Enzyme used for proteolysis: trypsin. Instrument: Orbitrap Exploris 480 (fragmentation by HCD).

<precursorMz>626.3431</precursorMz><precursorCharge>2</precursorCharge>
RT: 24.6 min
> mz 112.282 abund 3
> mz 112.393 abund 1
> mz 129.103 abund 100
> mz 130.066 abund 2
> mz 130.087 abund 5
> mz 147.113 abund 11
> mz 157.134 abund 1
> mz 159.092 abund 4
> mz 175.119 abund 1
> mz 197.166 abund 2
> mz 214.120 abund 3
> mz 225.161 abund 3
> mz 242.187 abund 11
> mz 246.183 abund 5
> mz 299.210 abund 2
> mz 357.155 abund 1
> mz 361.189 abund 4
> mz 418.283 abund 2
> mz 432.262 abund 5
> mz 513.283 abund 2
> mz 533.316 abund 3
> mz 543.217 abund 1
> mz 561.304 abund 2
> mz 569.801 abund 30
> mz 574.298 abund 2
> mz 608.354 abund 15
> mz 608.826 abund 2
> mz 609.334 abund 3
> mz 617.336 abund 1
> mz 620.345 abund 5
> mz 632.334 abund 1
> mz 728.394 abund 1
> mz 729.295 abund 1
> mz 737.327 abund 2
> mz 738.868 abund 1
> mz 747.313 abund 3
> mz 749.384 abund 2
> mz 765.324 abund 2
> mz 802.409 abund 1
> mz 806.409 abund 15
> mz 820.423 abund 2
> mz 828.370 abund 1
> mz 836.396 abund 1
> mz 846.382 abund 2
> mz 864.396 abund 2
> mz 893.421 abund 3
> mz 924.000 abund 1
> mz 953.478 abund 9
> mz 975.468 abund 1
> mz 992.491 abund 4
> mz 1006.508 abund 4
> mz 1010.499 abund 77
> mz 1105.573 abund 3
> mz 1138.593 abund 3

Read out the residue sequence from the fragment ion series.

Converting the precursor at m/z 626.3431 (2+) to neutral mass gives 1250.672 Da.

From a start of water plus a proton (19.018), the y ions read from the C-terminal end:
y1 147.113: +128.095 = K
y2 246.183: +99.070 = V
y3 432.262: +186.079 = W
y4 533.316: +101.054 = T
y5 620.345: +87.029 = S
y6 749.384: +129.039 = E
y7 806.409: +57.025 = G
y8 953.478: +147.069 = F
y9 1010.499: +57.021 = G
y10 1138.593: +128.094 = K
Beyond the last y ion, up to the whole peptide (MH+): 113.09 = L/I

The b ions, taken from the N-terminus, build up from a proton (1.007):
b2 242.187: +241.180 = a gap that could be K + L/I
b3 299.210: +57.023 = G
b? 820.423: +521.213 = residues not identified by this step
b? 1006.508: +186.085 = W
b? 1105.573: +99.065 = V
Final b -> MH+ less water: 128.10 = K

The match is the peptide LKGFGESTWVK. Its calculated mass is 1250.666 Da. The masses do not tell L from I, so that choice is not read from the ladders.

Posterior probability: 99%
Fragment matches: 129.103 y1-H2O, 1010.499 y9, 569.801 y10++, 806.409 y7, 242.187 b2, 147.113 y1, 953.478 y8, 432.262 y3, 246.183 y2, 620.345 y5, 130.087 y1-NH3, 992.491 y9-H2O, 159.092 imm. W, 1006.508 b9, 225.161 b2-NH3, 1105.573 b10, 533.316 y4, 1138.593 y10, 749.384 y6, 299.210 b3, 820.423 b8, 802.409 b8-H2O, 617.336 p-H2O++